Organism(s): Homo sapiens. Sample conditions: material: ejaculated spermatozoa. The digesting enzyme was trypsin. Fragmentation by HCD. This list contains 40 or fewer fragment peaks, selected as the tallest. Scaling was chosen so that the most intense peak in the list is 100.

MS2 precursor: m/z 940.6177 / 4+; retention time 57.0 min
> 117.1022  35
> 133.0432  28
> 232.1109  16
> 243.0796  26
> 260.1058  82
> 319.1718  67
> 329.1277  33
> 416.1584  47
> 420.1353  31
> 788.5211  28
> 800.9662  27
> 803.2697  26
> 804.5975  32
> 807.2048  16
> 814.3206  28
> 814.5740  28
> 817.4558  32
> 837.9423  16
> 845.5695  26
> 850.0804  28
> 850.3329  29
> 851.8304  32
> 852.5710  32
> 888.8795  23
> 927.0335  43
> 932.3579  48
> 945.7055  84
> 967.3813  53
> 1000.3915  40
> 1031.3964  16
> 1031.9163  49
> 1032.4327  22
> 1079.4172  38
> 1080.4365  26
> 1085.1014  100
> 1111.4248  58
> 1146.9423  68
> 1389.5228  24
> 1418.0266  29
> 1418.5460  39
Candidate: VC(cam)C(cam)SPGTYGPDC(cam)LAC(cam)QGGSQRPC(cam)SGN(deam)GHC(cam)SGDGSR
Est. probability: 0.85
Other contenders: something else - 0.15
Chemical formula: C143H223N51O57S6; Precursor error: -0.7 ppm; Share of listed intensity explained: 47%; Backbone bonds with an ion: 12 of 34; Source protein: Protein disulfide isomerase CRELD2 (CRELD2, Q6UXH1); Residues: 126-160; Precursor neutral mass: 3758.442 Da; Order not fixed by the main ion series: V1-C2, P5-Y8, D11-L13, G17-N26, G27-D32, G33-R35
Peak assignments:
mz,ion
133.0432,imm. C(cam)
232.1109,a2
260.1058,b2
319.1718,y3
420.1353,b3
932.3579,y9
945.7055,y27+++
967.3813,y19++
1031.3964,y20++
1079.4172,b10
1085.1014,y31+++
1111.4248,y21++
1146.9423,y22++
1389.5228,y26++